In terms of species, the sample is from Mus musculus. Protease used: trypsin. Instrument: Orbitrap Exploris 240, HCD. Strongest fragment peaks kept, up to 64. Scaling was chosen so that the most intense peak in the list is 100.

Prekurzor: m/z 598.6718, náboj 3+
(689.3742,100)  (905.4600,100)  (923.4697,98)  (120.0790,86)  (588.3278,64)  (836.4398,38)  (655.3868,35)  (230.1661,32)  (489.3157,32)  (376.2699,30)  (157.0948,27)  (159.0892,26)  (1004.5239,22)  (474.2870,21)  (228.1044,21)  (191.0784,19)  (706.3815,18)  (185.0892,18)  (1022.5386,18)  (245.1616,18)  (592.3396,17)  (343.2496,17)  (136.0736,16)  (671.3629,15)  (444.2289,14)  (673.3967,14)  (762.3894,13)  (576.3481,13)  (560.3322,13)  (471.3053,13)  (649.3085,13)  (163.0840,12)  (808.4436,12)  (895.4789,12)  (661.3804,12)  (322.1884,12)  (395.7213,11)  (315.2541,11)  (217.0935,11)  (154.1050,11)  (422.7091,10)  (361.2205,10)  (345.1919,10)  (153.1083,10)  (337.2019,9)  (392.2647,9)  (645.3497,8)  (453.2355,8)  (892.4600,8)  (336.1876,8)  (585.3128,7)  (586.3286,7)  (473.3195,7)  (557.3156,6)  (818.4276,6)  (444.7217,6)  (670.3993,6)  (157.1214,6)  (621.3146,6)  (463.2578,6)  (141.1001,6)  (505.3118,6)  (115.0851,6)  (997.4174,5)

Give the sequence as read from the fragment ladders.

Precursor m/z = 598.6718, charge = 3+, neutral mass = 1792.994 Da.

y-ion series, C-terminus onward, starting at 19.018 (water plus a proton):
y1 376.2699: +357.2521 = K(+229.16)
y2 489.3157: +113.0458 = P(+15.99)
y3 576.3481: +87.0324 = S
y4 673.3967: +97.0486 = P
Going from the last y ion to the whole peptide (MH+): 1120.60 = an unread stretch

For the b series, read from the N-terminus and start from a proton (1.007):
b1 343.2496: +342.2423 = L/I with the terminal +229.16
b2 474.2870: +131.0374 = M
b3 588.3278: +114.0408 = N
b4 689.3742: +101.0464 = T
b5 836.4398: +147.0656 = F
b6 923.4697: +87.0299 = S
b7 1022.5386: +99.0689 = V

Across the two ladders, b 1022.5386 to the complement of y 673.3967: 99.07 = V

Peptide matched to the spectrum: [TMT6plex]-IMNTFSVVPSP[Oxidation]K[TMT6plex], computed mass 1793.016 Da. The ladders do not distinguish L from I.

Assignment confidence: 0.90
Fragment assignments: 120.0790 [F immonium]; 157.0948 [internal-PS-CO]; 185.0892 [internal-PS]; 230.1661 [tag ion]; 245.1616 [y2++]; 315.2541 [a1]; 337.2019 [y4++]; 343.2496 [b1]; 376.2699 [y1]; 471.3053 [y2-H2O]; 474.2870 [b2]; 489.3157 [y2]; 560.3322 [a3]; 576.3481 [y3]; 588.3278 [b3]; 655.3868 [y4-H2O]; 661.3804 [a4]; 671.3629 [b4-H2O]; 673.3967 [y4]; 689.3742 [b4]; 808.4436 [a5]; 818.4276 [b5-H2O]; 836.4398 [b5]; 895.4789 [a6]; 905.4600 [b6-H2O]; 923.4697 [b6]; 1004.5239 [b7-H2O]; 1022.5386 [b7]